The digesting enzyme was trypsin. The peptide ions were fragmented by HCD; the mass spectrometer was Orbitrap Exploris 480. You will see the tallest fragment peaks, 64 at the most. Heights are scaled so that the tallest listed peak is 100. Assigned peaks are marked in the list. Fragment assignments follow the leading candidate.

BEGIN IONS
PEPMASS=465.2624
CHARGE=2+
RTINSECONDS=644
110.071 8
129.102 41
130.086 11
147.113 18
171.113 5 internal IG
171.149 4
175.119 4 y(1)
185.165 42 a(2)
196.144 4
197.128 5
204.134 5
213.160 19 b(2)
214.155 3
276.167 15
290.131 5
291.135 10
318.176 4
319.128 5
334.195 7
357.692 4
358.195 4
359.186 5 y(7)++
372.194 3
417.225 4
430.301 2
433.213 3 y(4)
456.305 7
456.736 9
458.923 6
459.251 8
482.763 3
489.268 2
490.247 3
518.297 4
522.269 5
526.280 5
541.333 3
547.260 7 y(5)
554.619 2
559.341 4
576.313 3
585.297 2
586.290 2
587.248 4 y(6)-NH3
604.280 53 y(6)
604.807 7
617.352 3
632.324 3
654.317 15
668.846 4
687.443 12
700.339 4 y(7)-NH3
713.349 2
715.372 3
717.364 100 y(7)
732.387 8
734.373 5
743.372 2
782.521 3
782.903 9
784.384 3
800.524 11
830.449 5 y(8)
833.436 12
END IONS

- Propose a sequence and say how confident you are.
  VIIGNNGSR
Conf.: confident, 99%

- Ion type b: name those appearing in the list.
  b2.

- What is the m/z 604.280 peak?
  m/z 604.280: y(6), the last 6 residues (GNNGSR), charge 1+.